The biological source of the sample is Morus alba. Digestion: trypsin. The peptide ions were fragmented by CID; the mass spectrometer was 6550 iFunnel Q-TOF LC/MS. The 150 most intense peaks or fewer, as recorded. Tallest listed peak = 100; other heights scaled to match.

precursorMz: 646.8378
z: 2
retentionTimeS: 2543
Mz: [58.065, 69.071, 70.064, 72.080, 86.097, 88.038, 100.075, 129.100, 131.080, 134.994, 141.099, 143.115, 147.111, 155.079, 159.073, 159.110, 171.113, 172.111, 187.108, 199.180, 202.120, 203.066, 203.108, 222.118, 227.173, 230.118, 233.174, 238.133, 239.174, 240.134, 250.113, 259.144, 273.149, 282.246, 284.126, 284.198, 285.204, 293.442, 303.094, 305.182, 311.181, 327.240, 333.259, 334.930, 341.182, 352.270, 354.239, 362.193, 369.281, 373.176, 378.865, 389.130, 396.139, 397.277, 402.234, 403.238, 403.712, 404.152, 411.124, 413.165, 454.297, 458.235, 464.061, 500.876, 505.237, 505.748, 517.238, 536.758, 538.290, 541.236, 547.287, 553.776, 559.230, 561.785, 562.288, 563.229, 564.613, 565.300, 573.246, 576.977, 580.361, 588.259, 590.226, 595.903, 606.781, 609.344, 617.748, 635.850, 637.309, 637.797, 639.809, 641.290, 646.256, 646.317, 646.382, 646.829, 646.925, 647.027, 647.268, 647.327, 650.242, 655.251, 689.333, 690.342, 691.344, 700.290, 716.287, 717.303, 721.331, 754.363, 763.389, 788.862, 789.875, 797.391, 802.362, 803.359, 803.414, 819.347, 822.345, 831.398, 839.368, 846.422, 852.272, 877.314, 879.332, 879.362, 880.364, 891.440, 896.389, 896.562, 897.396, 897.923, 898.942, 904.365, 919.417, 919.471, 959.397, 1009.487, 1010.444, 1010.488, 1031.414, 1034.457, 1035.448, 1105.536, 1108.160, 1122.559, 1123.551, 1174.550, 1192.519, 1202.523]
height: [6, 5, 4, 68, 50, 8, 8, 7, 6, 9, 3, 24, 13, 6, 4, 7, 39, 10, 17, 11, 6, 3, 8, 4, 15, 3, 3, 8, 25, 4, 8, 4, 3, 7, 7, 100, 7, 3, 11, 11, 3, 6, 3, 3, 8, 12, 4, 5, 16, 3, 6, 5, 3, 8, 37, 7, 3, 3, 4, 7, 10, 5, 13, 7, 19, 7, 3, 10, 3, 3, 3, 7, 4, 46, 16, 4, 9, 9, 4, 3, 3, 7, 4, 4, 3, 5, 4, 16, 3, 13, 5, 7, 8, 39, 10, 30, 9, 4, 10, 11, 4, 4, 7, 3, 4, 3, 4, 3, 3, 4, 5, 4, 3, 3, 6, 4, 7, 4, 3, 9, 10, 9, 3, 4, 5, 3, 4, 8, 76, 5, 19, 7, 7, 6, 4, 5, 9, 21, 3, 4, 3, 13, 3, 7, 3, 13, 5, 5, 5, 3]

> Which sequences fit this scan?
AVLIGC[Carbamidomethyl]NYPGTK [very high]

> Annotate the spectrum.
y(1) 147.111, y(3) 305.182, y(4) 402.234, y(5) 565.300, y(7) 839.368, y(8) 896.389, y(9) 1009.487, y(9)^2 505.237, y(10) 1122.559, y(10)^2 561.785, b(2) 171.113, b(3) 284.198, b(4) 397.277, b(5) 454.297, b(8) 891.440, y(5)-H2O 547.287, y(7)-NH3 822.345, y(8)-NH3 879.362, y(10)-NH3 1105.536, a(2) 143.115, int. LI-CO 199.180, int. LI 227.173, immonium P 70.064, immonium V 72.080, immonium L/I 86.097, b(3)+i 285.204, y(4)+i 403.238, y(10)^2+i 562.288, y(8)+i 897.396, y(9)+i 1010.488

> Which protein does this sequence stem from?
Peptidase C14 caspase domain-containing protein (L484_019225, W9QR00, Morus notabilis), residues 5 to 16.